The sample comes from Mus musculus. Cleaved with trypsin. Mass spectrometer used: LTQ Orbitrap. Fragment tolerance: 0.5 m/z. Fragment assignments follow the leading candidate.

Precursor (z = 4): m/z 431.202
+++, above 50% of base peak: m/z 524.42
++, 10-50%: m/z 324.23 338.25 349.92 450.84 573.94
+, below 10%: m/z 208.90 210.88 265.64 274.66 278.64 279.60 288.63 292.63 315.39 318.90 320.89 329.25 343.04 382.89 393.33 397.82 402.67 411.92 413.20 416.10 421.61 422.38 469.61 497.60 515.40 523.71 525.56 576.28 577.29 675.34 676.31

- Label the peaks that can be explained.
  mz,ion
393.33,y(6)^2
450.84,y(7)^2 +D
524.42,y(8)^2 +F
349.92,y(8)^3
573.94,y(9)^2 +V
329.25,b(3) +TRA
576.28,b(5) +SC(+57.02)
288.63,b(5)^2
675.34,b(6) +V
338.25,b(6)^2
411.92,b(7)^2 +F
577.29,b(5) isotope
676.31,b(6) isotope

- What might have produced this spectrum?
  TRASC(+57.02)VFDIEAC(+57.02)HR - almost certain, 99%

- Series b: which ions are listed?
  b3, b5, b6 and b7.